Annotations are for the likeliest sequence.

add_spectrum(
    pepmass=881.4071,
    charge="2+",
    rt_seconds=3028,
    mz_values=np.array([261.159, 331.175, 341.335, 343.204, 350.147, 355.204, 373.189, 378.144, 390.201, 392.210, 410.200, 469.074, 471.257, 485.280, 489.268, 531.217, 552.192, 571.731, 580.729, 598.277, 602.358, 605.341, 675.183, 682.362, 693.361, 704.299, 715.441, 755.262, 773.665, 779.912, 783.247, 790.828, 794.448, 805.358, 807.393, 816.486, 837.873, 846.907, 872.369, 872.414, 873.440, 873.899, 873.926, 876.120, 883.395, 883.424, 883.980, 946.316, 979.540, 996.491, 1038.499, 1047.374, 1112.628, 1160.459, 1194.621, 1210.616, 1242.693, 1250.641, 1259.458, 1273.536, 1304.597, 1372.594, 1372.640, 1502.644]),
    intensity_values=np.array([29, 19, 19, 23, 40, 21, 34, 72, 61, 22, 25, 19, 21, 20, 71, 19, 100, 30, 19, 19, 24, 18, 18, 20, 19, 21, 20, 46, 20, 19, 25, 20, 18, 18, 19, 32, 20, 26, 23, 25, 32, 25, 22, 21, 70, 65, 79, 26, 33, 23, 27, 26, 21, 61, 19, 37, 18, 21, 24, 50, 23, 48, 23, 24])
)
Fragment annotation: 261.16 (y2); 350.15 (a3); 378.14 (b3); 390.20 (y3); 471.26 (y4-H2O); 489.27 (y4); 552.19 (b4); 571.73 (b9-H2O²⁺); 580.73 (b9²⁺); 602.36 (y5); 715.44 (y6); 755.26 (a6); 783.25 (b6); 816.49 (y7); 946.32 (b7); 979.54 (y8); 1047.37 (b8); 1160.46 (b9); 1210.62 (y10); 1273.54 (b10); 1372.59 (b11)
Shortlist:
1. [Gln->pyro-Glu]-QEHC[Propionamide]GC[Propionamide]YTLLVENK (99%)
Modifications: cyclisation to pyroglutamate on the N-terminus, propionamide on C4 and propionamide on C6
Precursor mass error: +7.6 ppm
Matched intensity: 45%
Bond coverage: 9 of 13
From protein: Myosin light chain kinase, smooth muscle (MYLK, Q15746)
Precursor neutral mass: 1760.800 Da
Order taken from the database: Q1-H3, G5-C6, N13-K14

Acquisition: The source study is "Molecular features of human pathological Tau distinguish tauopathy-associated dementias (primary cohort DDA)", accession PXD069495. The sample comes from Homo sapiens. Sample details: material: cerebral cortex; clinical group: Alzheimer disease; extract: sarkosyl-insoluble fraction. The enzyme used for digestion was trypsin. Instrument = timsTOF Pro.